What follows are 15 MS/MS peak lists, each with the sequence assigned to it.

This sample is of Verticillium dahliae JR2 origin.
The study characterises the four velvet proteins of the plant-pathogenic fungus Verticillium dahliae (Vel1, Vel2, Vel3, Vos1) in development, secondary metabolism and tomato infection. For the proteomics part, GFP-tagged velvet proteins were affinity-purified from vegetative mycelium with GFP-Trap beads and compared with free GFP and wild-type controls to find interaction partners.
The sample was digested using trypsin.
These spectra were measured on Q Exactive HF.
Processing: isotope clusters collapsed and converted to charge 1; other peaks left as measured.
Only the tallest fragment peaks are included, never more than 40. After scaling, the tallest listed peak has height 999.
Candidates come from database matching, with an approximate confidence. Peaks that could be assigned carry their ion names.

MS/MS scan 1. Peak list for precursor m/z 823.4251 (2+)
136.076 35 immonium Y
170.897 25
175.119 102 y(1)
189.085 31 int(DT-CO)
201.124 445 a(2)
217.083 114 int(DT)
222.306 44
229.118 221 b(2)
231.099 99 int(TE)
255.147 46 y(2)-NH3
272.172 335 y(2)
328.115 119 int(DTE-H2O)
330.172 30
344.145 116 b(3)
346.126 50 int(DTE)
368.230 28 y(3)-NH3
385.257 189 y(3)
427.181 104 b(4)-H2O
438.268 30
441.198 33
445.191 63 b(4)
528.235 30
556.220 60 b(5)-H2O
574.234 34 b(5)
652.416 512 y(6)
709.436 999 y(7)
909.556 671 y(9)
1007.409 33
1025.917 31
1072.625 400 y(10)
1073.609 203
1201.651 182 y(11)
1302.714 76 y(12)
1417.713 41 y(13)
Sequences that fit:
- DLDTEYSLGPGILPR: near certain, 99%
Calculated monoisotopic mass: 1644.8359 Da
Precursor mass error: -0.2 ppm
Backbone bonds with an ion: 10 of 14
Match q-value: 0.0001
Measured neutral mass: 1644.836 Da

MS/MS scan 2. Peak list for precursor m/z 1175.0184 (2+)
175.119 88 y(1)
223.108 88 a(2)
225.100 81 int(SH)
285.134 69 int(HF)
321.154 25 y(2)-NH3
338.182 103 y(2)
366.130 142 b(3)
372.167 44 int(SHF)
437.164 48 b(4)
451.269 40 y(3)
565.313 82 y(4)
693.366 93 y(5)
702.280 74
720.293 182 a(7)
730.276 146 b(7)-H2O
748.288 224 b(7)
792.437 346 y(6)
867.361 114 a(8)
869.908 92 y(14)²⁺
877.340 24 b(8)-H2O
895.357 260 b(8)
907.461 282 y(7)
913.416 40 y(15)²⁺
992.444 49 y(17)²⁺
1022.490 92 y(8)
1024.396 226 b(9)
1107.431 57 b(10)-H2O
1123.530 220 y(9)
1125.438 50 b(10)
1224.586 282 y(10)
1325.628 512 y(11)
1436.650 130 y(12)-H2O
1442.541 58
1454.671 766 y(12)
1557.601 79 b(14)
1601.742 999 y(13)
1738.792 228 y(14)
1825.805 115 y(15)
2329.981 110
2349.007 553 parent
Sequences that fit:
- SYDASSHFETTTDDVQNIYR: near certain, 99%
Calculated monoisotopic mass: 2348.0193 Da
Precursor mass error: +1.3 ppm
Backbone bonds with an ion: 17 of 19
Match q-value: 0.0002
Organism: Verticillium dahliae
Measured neutral mass: 2348.022 Da

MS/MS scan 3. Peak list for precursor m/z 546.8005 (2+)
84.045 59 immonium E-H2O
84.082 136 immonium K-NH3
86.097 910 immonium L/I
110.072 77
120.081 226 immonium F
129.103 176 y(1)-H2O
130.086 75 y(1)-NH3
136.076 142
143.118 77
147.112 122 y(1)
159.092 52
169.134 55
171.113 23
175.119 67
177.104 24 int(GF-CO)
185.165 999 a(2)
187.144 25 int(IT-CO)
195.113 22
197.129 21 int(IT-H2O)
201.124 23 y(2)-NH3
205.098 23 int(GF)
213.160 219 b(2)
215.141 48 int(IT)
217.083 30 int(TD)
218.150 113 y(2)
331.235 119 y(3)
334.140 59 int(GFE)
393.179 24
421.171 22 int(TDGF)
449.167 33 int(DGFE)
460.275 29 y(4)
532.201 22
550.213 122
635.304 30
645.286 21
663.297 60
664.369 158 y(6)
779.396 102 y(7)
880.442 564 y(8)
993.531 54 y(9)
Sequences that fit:
- VITDGFEIAK: near certain, 99%
Calculated monoisotopic mass: 1091.5863 Da
Precursor mass error: +0.2 ppm
Backbone bonds with an ion: 8 of 9
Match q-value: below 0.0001
Measured neutral mass: 1091.586 Da

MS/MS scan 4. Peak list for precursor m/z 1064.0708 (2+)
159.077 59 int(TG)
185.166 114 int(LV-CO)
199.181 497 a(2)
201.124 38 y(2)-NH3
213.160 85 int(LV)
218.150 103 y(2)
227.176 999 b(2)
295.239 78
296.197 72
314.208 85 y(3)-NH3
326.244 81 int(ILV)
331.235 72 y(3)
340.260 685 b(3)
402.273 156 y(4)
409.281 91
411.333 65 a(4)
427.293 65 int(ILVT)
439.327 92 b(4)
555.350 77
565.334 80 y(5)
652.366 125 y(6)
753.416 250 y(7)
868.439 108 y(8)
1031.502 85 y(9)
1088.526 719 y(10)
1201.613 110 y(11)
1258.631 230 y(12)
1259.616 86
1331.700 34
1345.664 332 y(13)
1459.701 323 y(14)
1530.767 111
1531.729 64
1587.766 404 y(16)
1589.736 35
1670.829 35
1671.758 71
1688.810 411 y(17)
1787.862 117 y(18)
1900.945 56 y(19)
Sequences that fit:
- IILVTGANSGIGYDTSYALAK: near certain, 99%
Calculated monoisotopic mass: 2126.1259 Da
Precursor mass error: +0.5 ppm
Backbone bonds with an ion: 17 of 20
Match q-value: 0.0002
Organism: Verticillium dahliae
Measured neutral mass: 2126.127 Da

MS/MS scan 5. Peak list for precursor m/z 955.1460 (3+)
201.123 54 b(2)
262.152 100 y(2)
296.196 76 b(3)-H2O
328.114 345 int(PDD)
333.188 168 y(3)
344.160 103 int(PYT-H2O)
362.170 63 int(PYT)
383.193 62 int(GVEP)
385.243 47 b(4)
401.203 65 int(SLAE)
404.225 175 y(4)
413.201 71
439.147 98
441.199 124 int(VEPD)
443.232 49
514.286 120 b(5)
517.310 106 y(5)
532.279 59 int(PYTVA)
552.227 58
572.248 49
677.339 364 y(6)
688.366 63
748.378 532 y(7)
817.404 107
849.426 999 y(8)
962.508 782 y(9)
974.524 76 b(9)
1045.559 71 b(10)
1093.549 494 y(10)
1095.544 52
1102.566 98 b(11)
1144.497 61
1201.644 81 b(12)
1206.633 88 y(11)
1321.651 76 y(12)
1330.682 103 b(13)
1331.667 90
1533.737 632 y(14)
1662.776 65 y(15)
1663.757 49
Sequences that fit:
- LSLAEPYTVAGVEPDDLMLTAC[Carbamidomethyl]LAASR: near certain, 99%
Calculated monoisotopic mass: 2862.4143 Da
Precursor mass error: +0.6 ppm
Backbone bonds with an ion: 19 of 26
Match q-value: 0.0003
Organism: Verticillium dahliae
Measured neutral mass: 2862.416 Da

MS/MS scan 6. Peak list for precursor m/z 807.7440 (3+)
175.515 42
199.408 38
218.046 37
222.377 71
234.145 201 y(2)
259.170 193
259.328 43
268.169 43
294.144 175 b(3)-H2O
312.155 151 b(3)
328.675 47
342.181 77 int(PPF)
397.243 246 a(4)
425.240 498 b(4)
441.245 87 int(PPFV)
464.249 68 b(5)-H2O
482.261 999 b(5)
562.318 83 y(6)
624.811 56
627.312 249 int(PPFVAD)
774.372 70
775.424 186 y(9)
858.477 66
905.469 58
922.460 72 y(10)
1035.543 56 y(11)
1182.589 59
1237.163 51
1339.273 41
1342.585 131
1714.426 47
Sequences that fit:
- [Gln->pyro-Glu]-QTVLGMPPFVADFLM[Oxidation]GGVSAAVSK: very likely, 90%
Calculated monoisotopic mass: 2420.2120 Da
Precursor mass error: -0.8 ppm
Backbone bonds with an ion: 8 of 23
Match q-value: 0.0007
Organism: Verticillium dahliae
Measured neutral mass: 2420.210 Da

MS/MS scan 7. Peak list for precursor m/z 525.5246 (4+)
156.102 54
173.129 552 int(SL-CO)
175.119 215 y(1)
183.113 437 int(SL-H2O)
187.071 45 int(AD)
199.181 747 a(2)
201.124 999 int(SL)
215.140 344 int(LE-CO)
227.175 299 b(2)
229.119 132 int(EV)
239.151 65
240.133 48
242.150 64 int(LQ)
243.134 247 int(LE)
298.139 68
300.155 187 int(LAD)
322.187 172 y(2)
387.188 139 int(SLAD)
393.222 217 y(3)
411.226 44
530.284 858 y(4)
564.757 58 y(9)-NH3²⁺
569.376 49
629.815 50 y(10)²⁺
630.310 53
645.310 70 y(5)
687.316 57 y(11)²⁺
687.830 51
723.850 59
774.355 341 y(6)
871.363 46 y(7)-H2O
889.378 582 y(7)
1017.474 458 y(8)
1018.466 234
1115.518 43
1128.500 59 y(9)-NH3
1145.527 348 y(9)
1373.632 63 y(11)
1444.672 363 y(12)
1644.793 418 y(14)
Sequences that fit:
- ILEVSLADLQKDEDHAFR: near certain, 99%
Calculated monoisotopic mass: 2098.0695 Da
Precursor mass error: -0.1 ppm
Backbone bonds with an ion: 14 of 17
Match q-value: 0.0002
Organism: Verticillium dahliae
Measured neutral mass: 2098.069 Da

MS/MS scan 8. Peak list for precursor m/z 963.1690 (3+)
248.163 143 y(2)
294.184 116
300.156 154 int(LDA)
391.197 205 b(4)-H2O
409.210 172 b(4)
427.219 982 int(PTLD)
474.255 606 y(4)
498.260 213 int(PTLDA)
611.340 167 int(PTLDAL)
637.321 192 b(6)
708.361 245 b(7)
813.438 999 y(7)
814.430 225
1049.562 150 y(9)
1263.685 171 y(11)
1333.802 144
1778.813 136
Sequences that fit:
- [Gln->pyro-Glu]-QVPTLDALLEEADFVTLHVPELPETK: very likely, 90%
Calculated monoisotopic mass: 2886.4903 Da
Precursor mass error: -1.8 ppm
Backbone bonds with an ion: 8 of 25
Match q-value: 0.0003
Organism: Verticillium dahliae
Measured neutral mass: 2886.485 Da

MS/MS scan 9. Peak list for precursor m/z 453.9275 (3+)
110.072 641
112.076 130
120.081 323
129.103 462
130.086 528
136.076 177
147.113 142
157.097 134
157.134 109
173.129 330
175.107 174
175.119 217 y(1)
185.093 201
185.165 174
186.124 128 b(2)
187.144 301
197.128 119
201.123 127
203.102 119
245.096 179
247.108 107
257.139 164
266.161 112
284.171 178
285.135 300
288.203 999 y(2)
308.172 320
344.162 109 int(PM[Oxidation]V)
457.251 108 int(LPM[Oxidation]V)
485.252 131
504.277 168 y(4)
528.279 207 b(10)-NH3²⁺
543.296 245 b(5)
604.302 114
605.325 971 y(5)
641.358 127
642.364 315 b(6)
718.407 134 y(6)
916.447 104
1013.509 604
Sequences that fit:
- GKLPM[Oxidation]VITTDLR: near certain, 99%
Calculated monoisotopic mass: 1358.7592 Da
Precursor mass error: +1.1 ppm
Backbone bonds with an ion: 7 of 11
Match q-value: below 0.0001
Measured neutral mass: 1358.761 Da

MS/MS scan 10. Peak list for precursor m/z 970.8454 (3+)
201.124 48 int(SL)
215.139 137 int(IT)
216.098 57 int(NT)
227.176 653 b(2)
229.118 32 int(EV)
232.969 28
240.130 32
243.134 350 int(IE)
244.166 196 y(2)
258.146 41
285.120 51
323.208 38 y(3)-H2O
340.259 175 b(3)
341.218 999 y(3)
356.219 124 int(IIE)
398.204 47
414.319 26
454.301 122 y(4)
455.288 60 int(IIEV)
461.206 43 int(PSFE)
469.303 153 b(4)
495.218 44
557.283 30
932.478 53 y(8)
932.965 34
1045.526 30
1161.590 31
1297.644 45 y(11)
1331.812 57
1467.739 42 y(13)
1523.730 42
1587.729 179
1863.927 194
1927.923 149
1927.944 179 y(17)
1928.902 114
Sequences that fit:
- IIIEVNTSLPSFEGLHDITM[Oxidation]TELPPK: very likely, 90%
Calculated monoisotopic mass: 2909.5096 Da
Precursor mass error: +1.6 ppm
Backbone bonds with an ion: 10 of 25
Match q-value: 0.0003
Organism: Verticillium dahliae
Measured neutral mass: 2909.514 Da

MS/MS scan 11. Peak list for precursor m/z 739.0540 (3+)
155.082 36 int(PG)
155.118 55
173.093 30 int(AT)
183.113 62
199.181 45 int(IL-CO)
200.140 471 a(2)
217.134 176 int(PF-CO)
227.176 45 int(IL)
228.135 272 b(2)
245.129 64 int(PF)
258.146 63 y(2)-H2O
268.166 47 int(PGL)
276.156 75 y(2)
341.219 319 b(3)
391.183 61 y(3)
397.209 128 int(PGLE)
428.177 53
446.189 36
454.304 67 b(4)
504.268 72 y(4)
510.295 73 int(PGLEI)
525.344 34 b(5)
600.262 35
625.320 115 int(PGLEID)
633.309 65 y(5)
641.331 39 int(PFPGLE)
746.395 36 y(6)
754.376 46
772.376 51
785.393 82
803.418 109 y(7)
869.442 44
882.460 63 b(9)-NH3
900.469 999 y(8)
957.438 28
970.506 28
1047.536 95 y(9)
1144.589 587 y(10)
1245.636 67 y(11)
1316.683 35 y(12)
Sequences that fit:
- NILIATGSEATPFPGLEIDEK: near certain, 99%
Calculated monoisotopic mass: 2214.1420 Da
Precursor mass error: -0.8 ppm
Backbone bonds with an ion: 15 of 20
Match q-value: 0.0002
Organism: Verticillium dahliae
Measured neutral mass: 2214.140 Da

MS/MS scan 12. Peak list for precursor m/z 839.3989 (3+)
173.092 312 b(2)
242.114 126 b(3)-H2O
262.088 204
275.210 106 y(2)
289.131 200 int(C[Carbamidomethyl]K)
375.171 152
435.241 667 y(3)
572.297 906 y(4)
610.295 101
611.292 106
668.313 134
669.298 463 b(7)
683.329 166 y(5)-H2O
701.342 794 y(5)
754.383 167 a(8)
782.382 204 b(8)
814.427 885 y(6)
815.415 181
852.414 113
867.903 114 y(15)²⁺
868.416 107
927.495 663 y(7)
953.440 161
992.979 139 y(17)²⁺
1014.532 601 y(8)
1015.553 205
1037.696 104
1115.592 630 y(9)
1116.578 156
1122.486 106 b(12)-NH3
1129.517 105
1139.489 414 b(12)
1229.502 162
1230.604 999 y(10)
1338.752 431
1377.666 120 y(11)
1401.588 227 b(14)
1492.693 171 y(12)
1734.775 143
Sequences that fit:
- ATSGNTHLGGQDFDTSLLEHC[Carbamidomethyl]KK: near certain, 99%
Calculated monoisotopic mass: 2515.1762 Da
Precursor mass error: -0.5 ppm
Backbone bonds with an ion: 15 of 22
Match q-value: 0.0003
Measured neutral mass: 2515.175 Da

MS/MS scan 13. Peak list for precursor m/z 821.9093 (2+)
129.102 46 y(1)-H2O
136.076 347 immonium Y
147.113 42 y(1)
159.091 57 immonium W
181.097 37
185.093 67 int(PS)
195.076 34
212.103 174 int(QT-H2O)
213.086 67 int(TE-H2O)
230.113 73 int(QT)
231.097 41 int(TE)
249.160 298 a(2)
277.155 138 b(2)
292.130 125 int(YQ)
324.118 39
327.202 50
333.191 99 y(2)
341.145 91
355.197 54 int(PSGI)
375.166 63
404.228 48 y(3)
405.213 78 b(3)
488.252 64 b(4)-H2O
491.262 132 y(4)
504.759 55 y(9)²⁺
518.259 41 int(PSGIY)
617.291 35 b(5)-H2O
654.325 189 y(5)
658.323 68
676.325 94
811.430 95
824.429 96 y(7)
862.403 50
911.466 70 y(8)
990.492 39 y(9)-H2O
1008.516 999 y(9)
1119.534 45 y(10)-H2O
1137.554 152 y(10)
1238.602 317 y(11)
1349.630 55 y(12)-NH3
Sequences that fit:
- LYQTEPSGIYSAWK: near certain, 99%
Calculated monoisotopic mass: 1641.8039 Da
Precursor mass error: +0.1 ppm
Backbone bonds with an ion: 11 of 13
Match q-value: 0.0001
Organism: Verticillium dahliae
Measured neutral mass: 1641.804 Da

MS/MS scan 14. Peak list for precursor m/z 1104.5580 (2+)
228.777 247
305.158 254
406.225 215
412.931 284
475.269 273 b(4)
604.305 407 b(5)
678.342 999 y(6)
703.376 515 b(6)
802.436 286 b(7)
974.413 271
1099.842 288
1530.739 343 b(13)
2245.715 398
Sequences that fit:
- [Gln->pyro-Glu]-QLLHEVVIEEDLEPFEASK: very likely, 90%
Calculated monoisotopic mass: 2207.0998 Da
Precursor mass error: +0.8 ppm
Backbone bonds with an ion: 5 of 18
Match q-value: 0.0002
Measured neutral mass: 2207.101 Da

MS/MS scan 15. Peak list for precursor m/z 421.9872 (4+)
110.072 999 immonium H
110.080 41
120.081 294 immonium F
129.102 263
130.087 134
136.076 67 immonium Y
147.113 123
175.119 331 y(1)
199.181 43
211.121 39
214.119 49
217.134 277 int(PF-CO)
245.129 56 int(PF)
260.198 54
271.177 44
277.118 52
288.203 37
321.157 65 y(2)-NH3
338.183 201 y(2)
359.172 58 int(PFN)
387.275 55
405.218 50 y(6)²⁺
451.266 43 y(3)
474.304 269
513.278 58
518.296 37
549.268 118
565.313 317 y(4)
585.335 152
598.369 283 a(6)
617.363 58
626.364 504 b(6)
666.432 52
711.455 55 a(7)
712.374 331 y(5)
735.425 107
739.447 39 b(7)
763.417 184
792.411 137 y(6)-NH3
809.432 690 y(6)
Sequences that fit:
- LARPTSLHPFNIYR: near certain, 99%
Calculated monoisotopic mass: 1683.9209 Da
Precursor mass error: -0.7 ppm
Backbone bonds with an ion: 8 of 13
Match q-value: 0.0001
Measured neutral mass: 1683.920 Da